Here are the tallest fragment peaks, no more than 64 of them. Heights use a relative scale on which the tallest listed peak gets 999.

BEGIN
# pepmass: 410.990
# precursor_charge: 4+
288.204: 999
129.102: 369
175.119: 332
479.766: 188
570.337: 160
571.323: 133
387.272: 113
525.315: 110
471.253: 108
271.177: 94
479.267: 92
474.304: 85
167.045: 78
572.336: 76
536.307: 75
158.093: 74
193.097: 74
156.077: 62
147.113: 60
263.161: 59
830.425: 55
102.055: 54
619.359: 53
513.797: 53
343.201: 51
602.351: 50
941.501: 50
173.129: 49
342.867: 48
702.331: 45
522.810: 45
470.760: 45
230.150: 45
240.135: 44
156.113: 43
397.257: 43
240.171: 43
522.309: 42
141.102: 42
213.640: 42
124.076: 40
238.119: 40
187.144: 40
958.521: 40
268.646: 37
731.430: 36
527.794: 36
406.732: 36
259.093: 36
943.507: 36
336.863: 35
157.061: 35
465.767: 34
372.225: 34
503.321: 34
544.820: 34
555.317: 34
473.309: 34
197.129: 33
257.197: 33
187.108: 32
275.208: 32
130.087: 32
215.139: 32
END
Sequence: unidentified

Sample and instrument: Source species: Borreliella burgdorferi. Sample details: run type: fraction series; strain: B31-5A4; extract: total proteome, high pH reversed-phase fractionation; fraction: fraction 7.